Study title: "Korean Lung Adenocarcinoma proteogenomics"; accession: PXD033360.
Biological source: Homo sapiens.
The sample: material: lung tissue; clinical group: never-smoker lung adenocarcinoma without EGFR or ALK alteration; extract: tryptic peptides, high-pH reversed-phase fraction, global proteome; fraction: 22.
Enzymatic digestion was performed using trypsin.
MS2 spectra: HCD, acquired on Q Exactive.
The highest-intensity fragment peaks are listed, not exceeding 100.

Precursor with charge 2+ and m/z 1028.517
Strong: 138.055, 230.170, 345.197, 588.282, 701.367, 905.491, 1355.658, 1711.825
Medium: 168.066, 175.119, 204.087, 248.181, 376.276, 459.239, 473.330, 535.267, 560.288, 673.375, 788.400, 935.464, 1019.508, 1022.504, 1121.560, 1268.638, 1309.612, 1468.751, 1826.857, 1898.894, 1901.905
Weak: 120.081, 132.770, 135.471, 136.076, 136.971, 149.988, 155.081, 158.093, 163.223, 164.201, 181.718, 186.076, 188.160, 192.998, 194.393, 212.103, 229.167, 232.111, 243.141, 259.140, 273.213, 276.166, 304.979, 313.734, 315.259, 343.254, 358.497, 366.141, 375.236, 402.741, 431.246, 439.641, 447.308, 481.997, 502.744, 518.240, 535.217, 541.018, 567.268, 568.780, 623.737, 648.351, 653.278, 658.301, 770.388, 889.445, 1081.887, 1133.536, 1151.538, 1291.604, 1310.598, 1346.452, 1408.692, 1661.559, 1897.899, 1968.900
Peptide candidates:
#1 [+229.1629]-DNELSFSEGTVIC[+57.0215]VTR: secure, 99%
Theoretical neutral mass: 2055.0146 Da; Share of listed intensity explained: 63%; Cleavages seen: 14 of 15; Protein match: ABI gene family member 3 (ABI3, Q9P2A4); Species: Homo sapiens; Precursor neutral mass: 2055.019 Da
Labelled peaks: 588.28 [b3+], 230.17 [whole tag], 1355.66 [y12+], 345.20 [b1+], 701.37 [b4+], 905.49 [y8+], 1711.83 [y15+], 175.12 [y1+], 560.29 [a3+], 788.40 [b5+], 1121.56 [y10+], 935.46 [b6+], 1022.50 [b7+], 459.24 [b2+], 1019.51 [parent-H2O++], 1309.61 [b10+], 1468.75 [y13+], 1268.64 [y11+], 535.27 [y4+], 673.38 [a4+], 1133.54 [b8-H2O+], 431.25 [a2+], 1291.60 [b10-H2O+], 770.39 [b5-H2O+], 375.24 [y3+], 1151.54 [b8+], 259.14 [y2-NH3+], 276.17 [y2+], 518.24 [y4-NH3+], 1408.69 [b11+], 648.35 [y5+], 120.08 [F immonium], 158.09 [y1-NH3+]